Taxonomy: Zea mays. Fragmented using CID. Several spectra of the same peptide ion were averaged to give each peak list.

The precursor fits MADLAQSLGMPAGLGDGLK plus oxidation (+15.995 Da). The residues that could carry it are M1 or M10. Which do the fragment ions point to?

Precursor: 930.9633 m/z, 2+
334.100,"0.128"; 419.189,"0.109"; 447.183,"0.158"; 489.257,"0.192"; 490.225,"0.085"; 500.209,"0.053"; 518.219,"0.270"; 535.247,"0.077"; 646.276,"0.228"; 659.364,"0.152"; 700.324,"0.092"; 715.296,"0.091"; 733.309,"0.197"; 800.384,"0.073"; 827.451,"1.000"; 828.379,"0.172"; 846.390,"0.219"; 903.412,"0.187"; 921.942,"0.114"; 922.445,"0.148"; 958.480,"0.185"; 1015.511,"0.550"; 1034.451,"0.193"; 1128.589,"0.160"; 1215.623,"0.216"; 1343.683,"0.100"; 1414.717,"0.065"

It is M1, and not M10, that fits b(5) at 518.219, b(6) at 646.276 and y(11) at 1015.511. With the modification at M1, the peptide reads M(+15.99)ADLAQSLGMPAGLGDGLK.

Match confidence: near certain
Labelled peaks:
- b(3), 334.10
- a(4), 419.19
- b(4), 447.18
- y(5), 489.26
- a(5), 490.23
- b(5)-H2O, 500.21
- b(5), 518.22
- b(6), 646.28
- y(7), 659.36
- b(7)-H2O, 715.30
- b(7), 733.31
- y(9), 827.45
- b(8)-H2O, 828.38
- b(8), 846.39
- b(9), 903.41
- precursor-H2O^2, 921.94
- precursor-NH3^2, 922.45
- y(10), 958.48
- y(11), 1015.51
- b(10), 1034.45
- y(12), 1128.59
- y(13), 1215.62
- y(14), 1343.68
- y(15), 1414.72